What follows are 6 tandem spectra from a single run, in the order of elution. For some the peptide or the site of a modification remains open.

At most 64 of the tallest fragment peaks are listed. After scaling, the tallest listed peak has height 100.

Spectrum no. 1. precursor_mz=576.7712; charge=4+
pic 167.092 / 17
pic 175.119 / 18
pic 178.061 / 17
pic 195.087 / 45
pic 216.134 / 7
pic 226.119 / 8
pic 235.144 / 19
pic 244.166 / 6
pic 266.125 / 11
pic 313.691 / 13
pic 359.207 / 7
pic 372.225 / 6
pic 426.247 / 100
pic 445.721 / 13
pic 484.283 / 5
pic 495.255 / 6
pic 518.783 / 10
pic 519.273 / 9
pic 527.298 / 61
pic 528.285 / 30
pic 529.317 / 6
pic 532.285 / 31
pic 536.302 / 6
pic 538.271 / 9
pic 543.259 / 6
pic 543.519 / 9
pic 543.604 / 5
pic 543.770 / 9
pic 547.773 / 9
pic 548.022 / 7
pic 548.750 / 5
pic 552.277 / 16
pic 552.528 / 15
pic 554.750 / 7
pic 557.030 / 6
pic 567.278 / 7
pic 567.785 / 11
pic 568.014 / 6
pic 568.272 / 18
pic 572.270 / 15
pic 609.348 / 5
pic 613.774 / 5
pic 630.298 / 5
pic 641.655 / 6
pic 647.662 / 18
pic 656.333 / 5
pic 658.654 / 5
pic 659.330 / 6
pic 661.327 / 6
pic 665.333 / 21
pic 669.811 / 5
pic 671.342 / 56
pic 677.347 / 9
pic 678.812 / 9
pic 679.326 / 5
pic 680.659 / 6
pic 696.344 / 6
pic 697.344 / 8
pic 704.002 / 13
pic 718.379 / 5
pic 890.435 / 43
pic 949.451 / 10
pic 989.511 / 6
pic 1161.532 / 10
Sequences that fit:
1. GHAGGQRPEPSS(ph)PDGPAPPTRR (likely)
2. GHAGGQRPEPS(ph)SPDGPAPPTRR (unlikely)
The site of the modification is ambiguous.
Species: Mus musculus
Explained peaks for the leading candidate: 167.09 a2 | 175.12 y1 | 195.09 b2 | 226.12 GPA internal | 266.13 b3 | 313.69 y5++ | 426.25 y8++ | 445.72 b9++ | 529.32 y4 | 532.29 y10++ | 552.28 precursor-H3PO4++++ | 552.53 precursor-H3PO4++++ isotope | 572.27 precursor-H2O++++ | 609.35 y5-NH3 | 704.00 y20+++ | 890.44 b9

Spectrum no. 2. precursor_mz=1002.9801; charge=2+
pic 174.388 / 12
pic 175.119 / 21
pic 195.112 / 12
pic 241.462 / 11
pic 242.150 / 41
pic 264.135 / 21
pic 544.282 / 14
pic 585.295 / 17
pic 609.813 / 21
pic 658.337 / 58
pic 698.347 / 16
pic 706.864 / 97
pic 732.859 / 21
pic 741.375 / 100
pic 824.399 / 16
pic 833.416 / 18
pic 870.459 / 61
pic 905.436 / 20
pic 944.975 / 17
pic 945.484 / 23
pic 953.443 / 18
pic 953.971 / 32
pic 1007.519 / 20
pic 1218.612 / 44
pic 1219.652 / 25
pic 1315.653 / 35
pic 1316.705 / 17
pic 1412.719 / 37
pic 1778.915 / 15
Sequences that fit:
1. IQPSS(ph)PPPNHPSNHLFR (probable)
Molecular formula: C86H130N27O27P; Calculated monoisotopic mass: 2003.9367 Da; Error: +4.5 ppm; Backbone bonds with an ion: 7 of 16; Species: Mus musculus
Explained peaks: 175.12 y1 | 195.11 PP internal | 242.15 b2 | 609.81 y10++ | 658.34 y11++ | 698.35 y12-NH3++ | 706.86 y12++ | 741.38 y13-H3PO4++ | 833.42 y15-H3PO4++ | 870.46 y7 | 1007.52 y8 | 1218.61 y10 | 1412.72 y12

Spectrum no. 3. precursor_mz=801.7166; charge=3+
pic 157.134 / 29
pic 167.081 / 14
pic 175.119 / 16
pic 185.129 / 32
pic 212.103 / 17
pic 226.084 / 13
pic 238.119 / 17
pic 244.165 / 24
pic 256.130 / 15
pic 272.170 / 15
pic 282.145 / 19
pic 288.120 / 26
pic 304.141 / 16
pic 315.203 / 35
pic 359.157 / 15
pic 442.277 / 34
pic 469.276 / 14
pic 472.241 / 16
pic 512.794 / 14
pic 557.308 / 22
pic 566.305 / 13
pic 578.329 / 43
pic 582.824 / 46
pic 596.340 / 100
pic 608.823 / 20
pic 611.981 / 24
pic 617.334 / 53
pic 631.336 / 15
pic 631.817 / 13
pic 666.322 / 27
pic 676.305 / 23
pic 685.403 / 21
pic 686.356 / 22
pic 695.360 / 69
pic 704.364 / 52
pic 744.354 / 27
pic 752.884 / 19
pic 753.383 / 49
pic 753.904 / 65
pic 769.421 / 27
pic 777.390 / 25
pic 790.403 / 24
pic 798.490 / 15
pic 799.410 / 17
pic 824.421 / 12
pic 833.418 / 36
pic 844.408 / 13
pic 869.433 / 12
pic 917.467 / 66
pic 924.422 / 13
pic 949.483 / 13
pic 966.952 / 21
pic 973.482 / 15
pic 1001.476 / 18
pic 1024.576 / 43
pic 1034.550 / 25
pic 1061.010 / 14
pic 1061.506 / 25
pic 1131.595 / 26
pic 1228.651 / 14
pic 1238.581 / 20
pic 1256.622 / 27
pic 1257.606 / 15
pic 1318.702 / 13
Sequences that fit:
1. LATGEPASPHDSLGHS(ph)GLPPSPAK (possible)
2. LATGEPASPHDSLGHSGLPPS(ph)PAK (unlikely)
3. LATGEPAS(ph)PHDSLGHSGLPPSPAK (unlikely)
4. LATGEPASPHDS(ph)LGHSGLPPSPAK (unlikely)
The site of the modification is ambiguous.
Species: Mus musculus
Explained peaks for the leading candidate: 157.13 a2 | 185.13 b2 | 238.12 PAS-H2O internal | 256.13 PAS internal | 282.15 PPS internal | 288.12 TGE internal | 315.20 y3 | 359.16 ATGE internal | 472.24 b5 | 578.33 y6-H2O | 596.34 y6 | 824.42 b9 | 833.42 y17-H3PO4++ | 917.47 y19-H3PO4++

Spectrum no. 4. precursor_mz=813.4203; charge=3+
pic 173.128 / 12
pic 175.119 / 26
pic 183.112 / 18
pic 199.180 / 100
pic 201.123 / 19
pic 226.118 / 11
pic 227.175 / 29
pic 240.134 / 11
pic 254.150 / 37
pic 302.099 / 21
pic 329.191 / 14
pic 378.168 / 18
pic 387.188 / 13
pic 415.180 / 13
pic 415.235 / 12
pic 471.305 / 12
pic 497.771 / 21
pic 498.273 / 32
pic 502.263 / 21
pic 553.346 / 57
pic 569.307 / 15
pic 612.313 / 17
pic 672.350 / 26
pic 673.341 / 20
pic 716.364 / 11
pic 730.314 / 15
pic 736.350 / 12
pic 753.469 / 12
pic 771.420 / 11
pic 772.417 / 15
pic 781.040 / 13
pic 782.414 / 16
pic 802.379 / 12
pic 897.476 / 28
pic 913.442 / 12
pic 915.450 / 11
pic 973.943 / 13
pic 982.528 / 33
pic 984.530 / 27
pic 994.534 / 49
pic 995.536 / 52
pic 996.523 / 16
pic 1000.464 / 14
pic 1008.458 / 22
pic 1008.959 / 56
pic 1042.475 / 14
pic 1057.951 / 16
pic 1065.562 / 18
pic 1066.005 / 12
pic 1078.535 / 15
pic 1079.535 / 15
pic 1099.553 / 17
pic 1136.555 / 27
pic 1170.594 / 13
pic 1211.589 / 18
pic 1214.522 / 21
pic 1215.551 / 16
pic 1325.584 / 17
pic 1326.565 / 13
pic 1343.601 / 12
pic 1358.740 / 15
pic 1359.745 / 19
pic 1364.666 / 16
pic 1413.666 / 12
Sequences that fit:
1. LSAVSSRPTT(ph)PPVAPPQAVSGPNK (unlikely)
2. LSAVS(ph)SRPTTPPVAPPQAVSGPNK (unlikely)
3. LSAVSS(ph)RPTTPPVAPPQAVSGPNK (unlikely)
4. LSAVSSRPT(ph)TPPVAPPQAVSGPNK (unlikely)
The site of the modification is ambiguous.
Species: Mus musculus
Explained peaks for the leading candidate: 173.13 a2 | 183.11 b2-H2O | 201.12 b2 | 254.15 b3-H2O | 415.24 y4 | 497.77 y10++ | 502.26 y5 | 782.41 y8-H2O | 897.48 y9 | 982.53 b10-H3PO4 | 994.53 y10 | 995.54 y10 isotope | 1065.56 y11 | 1358.74 y14 | 1359.75 y14 isotope

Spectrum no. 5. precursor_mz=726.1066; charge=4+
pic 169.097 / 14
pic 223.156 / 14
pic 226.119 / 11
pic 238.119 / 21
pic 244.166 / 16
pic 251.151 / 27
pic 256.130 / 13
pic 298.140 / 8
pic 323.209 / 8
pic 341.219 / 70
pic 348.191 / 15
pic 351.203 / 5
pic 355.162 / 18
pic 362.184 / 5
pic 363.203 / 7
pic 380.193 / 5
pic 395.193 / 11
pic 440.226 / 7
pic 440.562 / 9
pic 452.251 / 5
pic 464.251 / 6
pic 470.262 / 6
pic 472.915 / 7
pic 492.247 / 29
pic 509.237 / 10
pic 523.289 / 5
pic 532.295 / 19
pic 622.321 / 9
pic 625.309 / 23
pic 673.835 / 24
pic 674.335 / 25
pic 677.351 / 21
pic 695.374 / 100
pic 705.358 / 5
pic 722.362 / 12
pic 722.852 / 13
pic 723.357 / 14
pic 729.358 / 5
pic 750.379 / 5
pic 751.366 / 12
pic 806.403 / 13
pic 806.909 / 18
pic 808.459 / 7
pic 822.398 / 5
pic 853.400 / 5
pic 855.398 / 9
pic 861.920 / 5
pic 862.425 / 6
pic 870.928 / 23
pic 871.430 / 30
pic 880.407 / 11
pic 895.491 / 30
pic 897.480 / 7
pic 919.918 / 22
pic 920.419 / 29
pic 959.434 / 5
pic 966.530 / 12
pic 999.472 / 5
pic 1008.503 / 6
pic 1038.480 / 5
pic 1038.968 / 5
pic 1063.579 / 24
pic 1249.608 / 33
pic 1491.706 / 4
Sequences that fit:
1. HLEELEEKSAT(ph)PPPAEPASLPQEPPK (likely)
2. HLEELEEKS(ph)ATPPPAEPASLPQEPPK (unlikely)
The site of the modification is ambiguous.
Species: Mus musculus
Explained peaks for the leading candidate: 169.10 PA internal | 223.16 a2 | 226.12 PQ internal | 238.12 PAS-H2O internal | 244.17 y2 | 251.15 b2 | 256.13 PAS internal | 298.14 PAE internal | 323.21 y3-H2O | 341.22 y3 | 348.19 y6++ | 355.16 PQE internal | 362.18 b3-H2O | 363.20 PPPA internal | 380.19 b3 | 395.19 PPAE internal | 452.25 y4-H2O | 470.26 y4 | 492.25 PPPAE internal | 509.24 b4 | 523.29 y10-H2O++ | 532.30 y10++ | 622.32 b5 | 625.31 b11-H3PO4++ | 673.84 b12-H3PO4++ | 674.34 b12-H3PO4++ isotope | 695.37 y6 | 722.36 b13-H3PO4++ | 751.37 b6 | 806.40 b15-H3PO4++ | 806.91 b15-H3PO4++ isotope | 808.46 y7 | 855.40 b15++ | 870.93 b16-H3PO4++ | 871.43 b16-H3PO4++ isotope | 880.41 b7 | 895.49 y8 | 919.92 b16++ | 920.42 b16++ isotope | 959.43 b17-H2O++ | 966.53 y9 | 1008.50 b8 | 1038.48 b19-H2O++ | 1038.97 b19-NH3++ | 1063.58 y10 | 1249.61 b11-H3PO4

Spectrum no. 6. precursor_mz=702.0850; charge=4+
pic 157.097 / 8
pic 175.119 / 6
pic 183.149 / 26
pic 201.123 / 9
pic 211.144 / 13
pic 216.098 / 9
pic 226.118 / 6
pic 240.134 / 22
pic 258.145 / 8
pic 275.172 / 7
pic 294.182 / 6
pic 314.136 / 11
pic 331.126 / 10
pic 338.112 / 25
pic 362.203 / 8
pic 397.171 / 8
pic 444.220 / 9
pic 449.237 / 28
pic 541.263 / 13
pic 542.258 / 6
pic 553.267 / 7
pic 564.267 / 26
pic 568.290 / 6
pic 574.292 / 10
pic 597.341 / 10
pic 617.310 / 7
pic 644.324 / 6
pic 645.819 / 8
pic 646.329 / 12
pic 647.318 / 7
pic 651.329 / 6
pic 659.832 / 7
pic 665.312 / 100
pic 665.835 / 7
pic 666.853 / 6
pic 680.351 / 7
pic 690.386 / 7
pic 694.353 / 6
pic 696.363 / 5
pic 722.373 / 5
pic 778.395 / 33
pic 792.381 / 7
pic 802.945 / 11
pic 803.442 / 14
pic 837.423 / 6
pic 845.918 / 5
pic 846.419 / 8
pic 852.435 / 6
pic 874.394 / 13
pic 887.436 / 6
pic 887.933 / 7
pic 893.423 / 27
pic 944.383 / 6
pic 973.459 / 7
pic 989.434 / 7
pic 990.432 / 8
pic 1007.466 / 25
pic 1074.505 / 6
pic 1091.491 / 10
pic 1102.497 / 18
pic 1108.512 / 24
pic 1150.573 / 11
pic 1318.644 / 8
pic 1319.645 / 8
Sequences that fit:
1. VGT(ph)PTDIHSEKELPITNDITDSSQK (probable)
Molecular formula: C115H190N31O48P; Calculated monoisotopic mass: 2804.3117 Da; Error: -0.3 ppm; Backbone bonds with an ion: 12 of 24; Species: Mus musculus
Explained peaks: 157.10 b2 | 183.15 LP-CO internal | 211.14 LP internal | 216.10 TN internal | 240.13 b3-H3PO4 | 258.15 y2-NH3 | 275.17 y2 | 314.14 PTD internal | 331.13 TND internal | 338.11 b3 | 362.20 y3 | 449.24 y4 | 541.26 PITND internal | 553.27 b6-H3PO4 | 564.27 y5 | 574.29 b11-H3PO4++ | 659.83 y12++ | 665.31 y6 | 778.40 y7 | 893.42 y8 | 990.43 y9-NH3 | 1007.47 y9 | 1091.49 y10-NH3 | 1108.51 y10 | 1318.64 y12 | 1319.65 y12 isotope

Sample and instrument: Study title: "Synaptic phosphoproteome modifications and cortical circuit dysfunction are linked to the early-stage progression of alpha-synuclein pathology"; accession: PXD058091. organism=Mus musculus. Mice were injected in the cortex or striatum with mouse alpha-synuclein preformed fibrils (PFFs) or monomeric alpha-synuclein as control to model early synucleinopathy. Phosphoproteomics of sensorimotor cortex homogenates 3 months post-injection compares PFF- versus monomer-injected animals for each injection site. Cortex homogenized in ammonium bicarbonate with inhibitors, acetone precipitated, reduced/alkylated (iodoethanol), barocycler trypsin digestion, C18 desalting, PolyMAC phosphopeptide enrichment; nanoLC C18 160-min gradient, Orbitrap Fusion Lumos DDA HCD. Conditions of this sample: strain: C57; material: sensorimotor cortex homogenate; treatment: monomeric alpha-synuclein (control); time: 3 months post-injection; extract: phosphopeptide enrichment (PolyMAC). Peptides were produced with trypsin as the protease. Fragmentation was carried out by HCD, with Orbitrap Fusion Lumos as the instrument.